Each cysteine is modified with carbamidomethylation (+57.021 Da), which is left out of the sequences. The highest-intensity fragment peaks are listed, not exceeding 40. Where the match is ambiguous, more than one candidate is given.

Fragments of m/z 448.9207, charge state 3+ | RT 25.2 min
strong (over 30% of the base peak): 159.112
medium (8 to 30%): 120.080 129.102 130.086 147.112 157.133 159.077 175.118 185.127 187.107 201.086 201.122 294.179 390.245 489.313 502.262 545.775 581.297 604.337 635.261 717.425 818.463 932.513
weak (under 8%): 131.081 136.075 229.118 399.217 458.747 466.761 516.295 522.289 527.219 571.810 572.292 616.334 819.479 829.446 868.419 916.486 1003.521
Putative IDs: {"LAEVNTLDVSKR": 0.99}
Chemical formula: C57H101N17O20 | Monoisotopic mass: 1343.7409 Da | Precursor error: -0.5 ppm | Backbone bonds with an ion: 10 of 11 | Observed mass: 1343.740 Da
Identified fragments:
157.133,a2
175.118,y1
185.127,b2
390.245,y3
466.761,y8^2+
489.313,y4
516.295,y9^2+
571.810,y10-H2O^2+
604.337,y5
616.334,y11^2+
717.425,y6
818.463,y7
932.513,y8

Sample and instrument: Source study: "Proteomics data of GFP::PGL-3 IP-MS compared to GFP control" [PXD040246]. Material from Caenorhabditis elegans was analysed. The sample: material: embryos; treatment: heat stress (26 °C); extract: GFP-Trap immunoprecipitation. Proteins were proteolysed with trypsin. Peptides were fragmented with HCD and the spectra were recorded on Orbitrap Exploris 480.